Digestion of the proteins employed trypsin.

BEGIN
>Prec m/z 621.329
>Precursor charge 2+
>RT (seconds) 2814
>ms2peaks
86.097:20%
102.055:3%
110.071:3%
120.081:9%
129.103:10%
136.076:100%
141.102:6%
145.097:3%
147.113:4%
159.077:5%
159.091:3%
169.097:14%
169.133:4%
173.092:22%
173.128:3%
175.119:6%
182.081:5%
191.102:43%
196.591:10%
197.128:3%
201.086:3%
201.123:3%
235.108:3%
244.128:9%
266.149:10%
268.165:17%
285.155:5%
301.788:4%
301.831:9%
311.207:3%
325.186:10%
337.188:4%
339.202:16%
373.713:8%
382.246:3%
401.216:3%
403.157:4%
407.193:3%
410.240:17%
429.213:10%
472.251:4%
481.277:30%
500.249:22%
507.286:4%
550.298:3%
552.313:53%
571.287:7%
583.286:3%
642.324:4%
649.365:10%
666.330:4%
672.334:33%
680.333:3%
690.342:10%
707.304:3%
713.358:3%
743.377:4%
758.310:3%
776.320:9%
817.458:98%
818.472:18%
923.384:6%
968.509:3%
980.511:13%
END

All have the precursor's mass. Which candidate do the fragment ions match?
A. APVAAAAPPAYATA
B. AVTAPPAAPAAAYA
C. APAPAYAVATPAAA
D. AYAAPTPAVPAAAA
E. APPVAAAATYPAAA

Answer: A

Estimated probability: 99%
Ions assigned:
136.076	immonium Y
141.102	a2
169.097	b2
169.133	int. PV-CO
173.092	y2-H2O
191.102	y2
197.128	int. PV
235.108	int. AY
244.128	y3-H2O
266.149	int. APP
268.165	b3
285.155	int. AAAA
311.207	a4
337.188	int. AAPP
339.202	b4
382.246	a5
407.193	y4-H2O
410.240	b5
429.213	int. PPAY
481.277	b6
500.249	int. PPAYA
552.313	b7
649.365	b8
672.334	y7-H2O
690.342	y7
743.377	y8-H2O
817.458	b10
980.511	b11